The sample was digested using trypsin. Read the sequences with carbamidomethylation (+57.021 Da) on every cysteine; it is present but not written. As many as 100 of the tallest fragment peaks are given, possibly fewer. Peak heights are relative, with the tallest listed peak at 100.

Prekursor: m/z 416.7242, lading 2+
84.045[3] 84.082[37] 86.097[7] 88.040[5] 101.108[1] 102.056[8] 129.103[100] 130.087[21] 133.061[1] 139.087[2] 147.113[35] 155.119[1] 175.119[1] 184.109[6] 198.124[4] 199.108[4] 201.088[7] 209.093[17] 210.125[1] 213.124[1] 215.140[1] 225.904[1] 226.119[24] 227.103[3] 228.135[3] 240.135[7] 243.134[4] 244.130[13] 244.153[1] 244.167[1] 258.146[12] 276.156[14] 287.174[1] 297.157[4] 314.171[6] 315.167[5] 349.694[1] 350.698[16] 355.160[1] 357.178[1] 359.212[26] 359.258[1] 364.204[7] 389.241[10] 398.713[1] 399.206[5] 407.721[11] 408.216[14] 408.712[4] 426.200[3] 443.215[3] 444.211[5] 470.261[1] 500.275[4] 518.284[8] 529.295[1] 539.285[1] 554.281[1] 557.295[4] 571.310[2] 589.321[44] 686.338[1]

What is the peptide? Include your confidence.
DKAEIEK - 99%

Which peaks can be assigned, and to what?
immonium E-H2O: 84.045
immonium K-NH3: 84.082
immonium L/I: 86.097
a1: 88.040
immonium K: 101.108
immonium E: 102.056
y1-H2O: 129.103
y1-NH3: 130.087
y1: 147.113
int AE: 201.088
int EI-CO: 215.140
b2-H2O: 226.119
b2-NH3: 227.103
int EI: 243.134
b2: 244.130
y2-H2O: 258.146
y2: 276.156
a3: 287.174
b3-H2O: 297.157
int AEI: 314.171
b3: 315.167
y6-NH3++: 350.698
y6++: 359.212
y3: 389.241
precursor-H2O++: 407.721
precursor-NH3++: 408.216
b4-H2O: 426.200
int AEIE: 443.215
b4: 444.211
y4-H2O: 500.275
y4: 518.284
b5-H2O: 539.285
b5: 557.295
y5-H2O: 571.310
y5: 589.321
b6: 686.338

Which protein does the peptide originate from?
Fructose-bisphosphate aldolase class 1 (fda, P67472), residues 184 to 190.

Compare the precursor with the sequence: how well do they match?
With a calculated m/z of 416.7242, the error comes to +0.1 ppm.